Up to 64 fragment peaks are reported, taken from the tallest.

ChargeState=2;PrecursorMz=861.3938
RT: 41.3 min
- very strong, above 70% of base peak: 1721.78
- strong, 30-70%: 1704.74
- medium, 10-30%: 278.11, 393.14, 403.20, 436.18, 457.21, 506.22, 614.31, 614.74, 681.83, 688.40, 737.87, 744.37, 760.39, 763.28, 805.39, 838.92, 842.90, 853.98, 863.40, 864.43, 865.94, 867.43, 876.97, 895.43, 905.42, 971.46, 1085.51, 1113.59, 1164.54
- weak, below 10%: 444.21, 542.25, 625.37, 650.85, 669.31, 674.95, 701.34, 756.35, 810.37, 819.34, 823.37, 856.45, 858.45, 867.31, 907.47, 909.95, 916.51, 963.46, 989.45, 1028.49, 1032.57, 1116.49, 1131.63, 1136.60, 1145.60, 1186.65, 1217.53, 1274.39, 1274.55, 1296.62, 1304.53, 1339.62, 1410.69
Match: NYDIMNDLMSGGVHR (0.90)
Modified residues: none
Mass error: +4.0 ppm
Matched intensity: 10%
Bond coverage: 6 of 14
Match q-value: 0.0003
Species: Caulobacter vibrioides
Assigned peaks: 278.11 (b2), 393.14 (b3), 506.22 (b4), 856.45 (y8), 971.46 (y9), 1085.51 (y10)

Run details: Sample origin: Caulobacter vibrioides NA1000. Sample conditions: strain: NA1000; medium: PYE. Proteins were cut into peptides with trypsin. Acquired on timsTOF Pro.